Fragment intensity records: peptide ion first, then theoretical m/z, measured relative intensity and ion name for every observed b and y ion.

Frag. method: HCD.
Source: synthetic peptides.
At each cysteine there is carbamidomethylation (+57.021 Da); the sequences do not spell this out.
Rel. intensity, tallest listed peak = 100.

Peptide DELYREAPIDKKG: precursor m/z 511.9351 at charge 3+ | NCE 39
166.62 2 y3(2+)
204.13 90 y2
224.13 2 y4(2+)
245.08 100 b2
329.20 35 y6(2+)
332.23 52 y3
339.17 2 b5(2+)
358.16 7 b3
403.69 3 b6(2+)
429.24 3 y8(2+)
447.26 30 y4
507.29 3 y9(2+)
560.34 18 y5
588.82 12 y10(2+)
645.36 14 y11(2+)
657.39 31 y6
677.33 16 b5
806.37 28 b6
857.47 2 y8
877.41 20 b7
1202.57 1 b10

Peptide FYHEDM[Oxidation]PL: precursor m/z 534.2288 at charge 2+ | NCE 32
229.15 100 y2
311.14 2 b2
346.64 11 b5(2+)
376.19 2 y3
420.16 19 b6(2+)
448.20 18 b3
468.68 4 b7(2+)
577.24 8 b4
692.27 49 b5
757.32 4 y6
839.30 88 b6

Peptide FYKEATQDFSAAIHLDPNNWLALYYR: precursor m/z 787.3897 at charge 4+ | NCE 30
175.12 7 y1
311.14 5 b2
338.18 6 y2
439.23 2 b3
492.23 5 b8(2+)
501.25 20 y3
568.28 6 b4
614.33 32 y4
639.31 5 b5
685.37 100 y5
740.36 4 b6
798.45 54 y6
805.39 3 b14(2+)
837.92 1 y13(2+)
861.93 1 b15(2+)
868.42 3 b7
919.44 18 b16(2+)
983.45 7 b8
984.53 7 y7
1024.99 8 b18(2+)
1082.01 24 b19(2+)
1130.52 1 b9
1175.05 4 b20(2+)
1309.67 3 y10
1472.71 1 b13

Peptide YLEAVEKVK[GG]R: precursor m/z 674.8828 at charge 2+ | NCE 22
175.12 24 y1
277.15 30 b2
406.20 34 b3
472.29 43 y7(2+)
477.23 43 b4
516.33 19 y3
536.81 100 y8(2+)
576.30 20 b5
644.42 39 y4
773.46 99 y5
872.53 33 y6
932.51 22 b8
943.57 45 y7
1072.61 43 y8